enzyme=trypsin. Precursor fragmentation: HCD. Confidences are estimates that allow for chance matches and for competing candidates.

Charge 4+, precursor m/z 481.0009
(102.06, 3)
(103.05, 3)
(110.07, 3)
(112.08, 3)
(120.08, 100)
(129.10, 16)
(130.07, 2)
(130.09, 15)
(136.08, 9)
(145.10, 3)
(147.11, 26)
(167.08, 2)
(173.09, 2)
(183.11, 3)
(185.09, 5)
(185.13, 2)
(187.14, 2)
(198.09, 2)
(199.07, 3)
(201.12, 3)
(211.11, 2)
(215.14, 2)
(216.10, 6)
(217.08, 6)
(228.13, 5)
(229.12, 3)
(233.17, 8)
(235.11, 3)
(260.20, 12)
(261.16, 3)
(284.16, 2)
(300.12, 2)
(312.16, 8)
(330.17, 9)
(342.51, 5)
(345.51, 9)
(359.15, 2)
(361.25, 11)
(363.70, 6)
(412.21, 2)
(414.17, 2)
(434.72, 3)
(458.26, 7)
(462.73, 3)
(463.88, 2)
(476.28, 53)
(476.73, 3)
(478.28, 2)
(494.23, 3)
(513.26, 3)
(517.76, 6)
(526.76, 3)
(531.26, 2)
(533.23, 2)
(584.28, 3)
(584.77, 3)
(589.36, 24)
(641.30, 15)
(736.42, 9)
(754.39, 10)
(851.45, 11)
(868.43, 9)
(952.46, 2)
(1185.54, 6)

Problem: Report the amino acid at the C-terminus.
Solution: Lysine (K)

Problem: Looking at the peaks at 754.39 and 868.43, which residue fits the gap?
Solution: The separation is 114.04, consistent with asparagine (N) at residue mass 114.04.

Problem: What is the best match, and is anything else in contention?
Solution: LNEHFLNTTDFLDTIK
Confidence: 0.99
Lower-ranked matches: none in contention

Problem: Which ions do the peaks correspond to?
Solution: 120.08 = immonium F, 476.28 = y4, 147.11 = y1, 589.36 = y5, 129.10 = y1-H2O, 130.09 = y1-NH3, 641.30 = b5, 260.20 = y2, 361.25 = y3, 851.45 = y7, 754.39 = b6, 736.42 = y6, 868.43 = b7, 330.17 = internal LDT, 233.17 = internal FL-CO, 312.16 = b5-H2O++, 458.26 = y4-H2O, 216.10 = internal NT, 217.08 = internal TD, 1185.54 = b10, 228.13 = b2, 434.72 = b7++, 110.07 = immonium H, 201.12 = internal LD-CO, 494.23 = b4, 584.77 = b10-NH3++, 584.28 = b10-H2O++, 526.76 = b9-H2O++, 199.07 = internal TD-H2O, 476.73 = p-NH3++++, 229.12 = internal LD, 261.16 = internal FL, 102.06 = immonium E, 198.09 = internal NT-H2O, 187.14 = internal TI-CO, 215.14 = internal TI, 211.11 = b2-NH3, 952.46 = b8-NH3

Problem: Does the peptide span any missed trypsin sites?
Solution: None.

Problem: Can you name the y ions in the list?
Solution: y1, y2, y3, y4, y5, y6 and y7.

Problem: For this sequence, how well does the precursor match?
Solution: By calculation the m/z is 480.9980, which means an error of +6.0 ppm.

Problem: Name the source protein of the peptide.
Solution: Isocitrate dehydrogenase [NADP], mitochondrial (IDH2, P48735), residues 427 to 442.